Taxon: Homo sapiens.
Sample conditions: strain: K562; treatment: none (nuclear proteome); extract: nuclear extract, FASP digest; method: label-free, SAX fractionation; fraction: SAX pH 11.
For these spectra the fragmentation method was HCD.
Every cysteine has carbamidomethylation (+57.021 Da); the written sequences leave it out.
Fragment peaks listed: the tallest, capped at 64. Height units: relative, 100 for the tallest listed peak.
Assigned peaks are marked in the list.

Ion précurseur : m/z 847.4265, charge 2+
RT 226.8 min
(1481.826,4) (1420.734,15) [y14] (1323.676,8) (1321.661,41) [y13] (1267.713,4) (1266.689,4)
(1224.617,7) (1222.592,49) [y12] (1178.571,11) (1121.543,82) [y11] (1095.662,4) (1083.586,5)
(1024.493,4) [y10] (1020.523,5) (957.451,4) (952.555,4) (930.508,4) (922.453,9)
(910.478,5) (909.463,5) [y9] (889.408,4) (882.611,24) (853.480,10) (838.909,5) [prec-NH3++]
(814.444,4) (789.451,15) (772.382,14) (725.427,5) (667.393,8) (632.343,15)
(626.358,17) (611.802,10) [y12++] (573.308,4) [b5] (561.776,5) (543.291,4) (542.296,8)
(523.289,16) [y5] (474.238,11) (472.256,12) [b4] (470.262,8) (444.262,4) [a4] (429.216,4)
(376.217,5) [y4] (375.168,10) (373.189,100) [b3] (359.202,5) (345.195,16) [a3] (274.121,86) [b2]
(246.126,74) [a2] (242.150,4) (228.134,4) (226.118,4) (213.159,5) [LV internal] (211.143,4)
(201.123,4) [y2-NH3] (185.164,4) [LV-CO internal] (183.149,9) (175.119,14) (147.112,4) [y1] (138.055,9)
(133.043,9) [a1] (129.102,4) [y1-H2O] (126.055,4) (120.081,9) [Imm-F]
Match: CLVVTPDDSAIFSAAK (99%)
Modified residues: only the fixed ones; Elemental formula: C74H120N18O25S; Precursor error: -0.5 ppm; Bonds covered: 9 of 15; Measured neutral mass: 1692.838 Da